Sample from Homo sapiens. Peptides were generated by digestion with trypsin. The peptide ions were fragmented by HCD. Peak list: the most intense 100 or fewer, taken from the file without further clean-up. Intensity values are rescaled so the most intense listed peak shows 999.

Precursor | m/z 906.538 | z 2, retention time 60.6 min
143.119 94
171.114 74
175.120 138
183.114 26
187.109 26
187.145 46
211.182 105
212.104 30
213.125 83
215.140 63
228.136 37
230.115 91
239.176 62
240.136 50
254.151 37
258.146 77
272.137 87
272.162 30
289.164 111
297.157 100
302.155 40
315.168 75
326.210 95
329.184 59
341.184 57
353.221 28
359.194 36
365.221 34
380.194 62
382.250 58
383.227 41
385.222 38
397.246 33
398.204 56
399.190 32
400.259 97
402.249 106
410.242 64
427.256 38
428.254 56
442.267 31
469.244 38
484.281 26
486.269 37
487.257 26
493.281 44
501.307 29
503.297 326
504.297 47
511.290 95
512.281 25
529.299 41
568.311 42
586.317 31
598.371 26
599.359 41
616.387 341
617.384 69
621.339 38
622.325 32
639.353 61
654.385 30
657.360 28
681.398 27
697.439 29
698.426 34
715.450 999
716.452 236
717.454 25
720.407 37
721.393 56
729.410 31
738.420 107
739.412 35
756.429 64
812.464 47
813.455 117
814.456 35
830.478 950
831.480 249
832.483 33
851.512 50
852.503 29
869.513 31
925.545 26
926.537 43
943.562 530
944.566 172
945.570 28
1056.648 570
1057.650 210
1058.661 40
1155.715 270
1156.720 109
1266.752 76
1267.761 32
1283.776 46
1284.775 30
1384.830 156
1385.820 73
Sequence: GLSGLTQVLLN[Deamidated]VLTLNR [99%]
Modified residues: deamidation on N11
Elemental formula: C80H142N22O25
Monoisotopic mass: 1811.0516 Da
Order taken from the database: G1-L2
Peak identities:
- 143.119: a2
- 171.114: b2
- 175.120: y1
- 187.145: int. LT-CO
- 212.104: int. TQ-H2O
- 215.140: int. LT
- 228.136: int. QV
- 230.115: int. TQ
- 240.136: b3-H2O
- 254.151: int. GLT-H2O
- 258.146: b3
- 272.137: y2-NH3
- 272.162: int. GLT
- 289.164: y2
- 297.157: b4-H2O
- 315.168: b4
- 329.184: int. TQV
- 359.194: int. SGLT
- 385.222: y3-NH3
- 400.259: a5
- 402.249: y3
- 410.242: b5-H2O
- 428.254: b5
- 442.267: int. LTQV
- 486.269: y4-NH3
- 501.307: a6
- 503.297: y4
- 504.297: y4 13C
- 511.290: b6-H2O
- 529.299: b6
- 598.371: y5-H2O
- 599.359: y5-NH3
- 616.387: y5
- 617.384: y5 13C
- 639.353: b7-H2O
- 657.360: b7
- 697.439: y6-H2O
- 698.426: y6-NH3
- 715.450: y6
- 716.452: y6 13C
- 717.454: y6 13C2
- 738.420: b8-H2O
- 756.429: b8
- 812.464: y7-H2O
- 813.455: y7-NH3
- 814.456: y7-NH3 13C
- 830.478: y7
- 831.480: y7 13C
- 832.483: y7 13C2
- 869.513: b9
- 925.545: y8-H2O
- 926.537: y8-NH3
- 943.562: y8
- 944.566: y8 13C
- 945.570: y8 13C2
- 1056.648: y9
- 1057.650: y9 13C
- 1058.661: y9 13C2
- 1155.715: y10
- 1156.720: y10 13C
- 1266.752: y11-NH3
- 1267.761: y11-NH3 13C
- 1283.776: y11
- 1284.775: y11 13C
- 1384.830: y12